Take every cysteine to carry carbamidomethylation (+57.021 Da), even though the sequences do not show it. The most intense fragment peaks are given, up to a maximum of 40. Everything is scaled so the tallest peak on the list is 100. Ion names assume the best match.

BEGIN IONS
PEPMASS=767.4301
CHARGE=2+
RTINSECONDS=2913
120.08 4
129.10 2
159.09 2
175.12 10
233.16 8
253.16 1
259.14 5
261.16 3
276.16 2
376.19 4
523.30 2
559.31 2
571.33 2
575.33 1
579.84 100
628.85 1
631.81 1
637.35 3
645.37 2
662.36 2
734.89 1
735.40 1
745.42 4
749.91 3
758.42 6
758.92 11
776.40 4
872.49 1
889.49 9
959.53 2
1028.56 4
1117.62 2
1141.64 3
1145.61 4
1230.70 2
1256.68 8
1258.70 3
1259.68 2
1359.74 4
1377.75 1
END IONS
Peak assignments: 120.08 (F immonium), 159.09 (W immonium), 175.12 (y1), 233.16 (a2), 259.14 (y2-NH3), 261.16 (b2), 276.16 (y2), 376.19 (b3), 523.30 (y8++), 571.33 (y9-NH3++), 575.33 (y4), 579.84 (y9++), 628.85 (y10-NH3++), 637.35 (y10++), 645.37 (b5), 662.36 (y5), 758.42 (precursor-H2O++), 758.92 (precursor-NH3++), 776.40 (y6), 872.49 (b7), 889.49 (y7), 959.53 (b8), 1028.56 (y8-NH3), 1117.62 (a9), 1141.64 (y9-NH3), 1145.61 (b9), 1230.70 (a10), 1256.68 (y10-NH3), 1258.70 (b10), 1359.74 (b11)
Ranking:
* FIDLRLNSWITR (almost certain)
Modified residues: none; Monoisotopic mass: 1532.8463 Da; Explained intensity: 92%; Bonds covered: 10 of 11; Measured neutral mass: 1532.846 Da

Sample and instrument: Conditions of this sample: run type: standard. The spectra were recorded with HCD fragmentation. No biological sample was used; the peptides were synthesised.